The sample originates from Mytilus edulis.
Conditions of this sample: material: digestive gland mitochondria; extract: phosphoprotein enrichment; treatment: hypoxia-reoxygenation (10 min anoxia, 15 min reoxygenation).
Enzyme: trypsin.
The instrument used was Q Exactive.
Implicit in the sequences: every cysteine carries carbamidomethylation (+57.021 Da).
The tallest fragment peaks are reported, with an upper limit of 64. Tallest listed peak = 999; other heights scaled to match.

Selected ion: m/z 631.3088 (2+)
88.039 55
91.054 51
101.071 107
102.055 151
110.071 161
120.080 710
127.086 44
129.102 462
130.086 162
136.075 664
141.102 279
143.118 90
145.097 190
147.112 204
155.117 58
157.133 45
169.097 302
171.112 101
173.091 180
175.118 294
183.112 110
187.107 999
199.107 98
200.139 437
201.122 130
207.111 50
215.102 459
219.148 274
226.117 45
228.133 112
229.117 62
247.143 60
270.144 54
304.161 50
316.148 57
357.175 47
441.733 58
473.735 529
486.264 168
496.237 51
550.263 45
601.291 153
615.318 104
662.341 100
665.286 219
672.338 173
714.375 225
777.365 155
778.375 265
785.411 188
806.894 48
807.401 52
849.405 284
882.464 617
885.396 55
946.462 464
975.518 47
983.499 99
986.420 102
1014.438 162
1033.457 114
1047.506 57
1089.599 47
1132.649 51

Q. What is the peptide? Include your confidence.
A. DVTPALDM(+15.99)VER
Estimated probability: 0.99

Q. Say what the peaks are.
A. 88.039 a1 | 102.055 Imm-E | 175.118 y1 | 187.107 a2 | 215.102 b2 | 270.144 int. TPA | 304.161 y2 | 316.148 b3 | 441.733 y8-64^2 | 473.735 y8^2 | 486.264 y4-64 | 550.263 y4 | 601.291 y5-64 | 665.286 y5 | 714.375 y6-64 | 778.375 y6 | 785.411 y7-64 | 849.405 y7 | 882.464 y8-64 | 946.462 y8 | 1047.506 y9

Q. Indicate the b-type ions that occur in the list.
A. b2 and b3.

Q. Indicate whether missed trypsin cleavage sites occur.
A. No.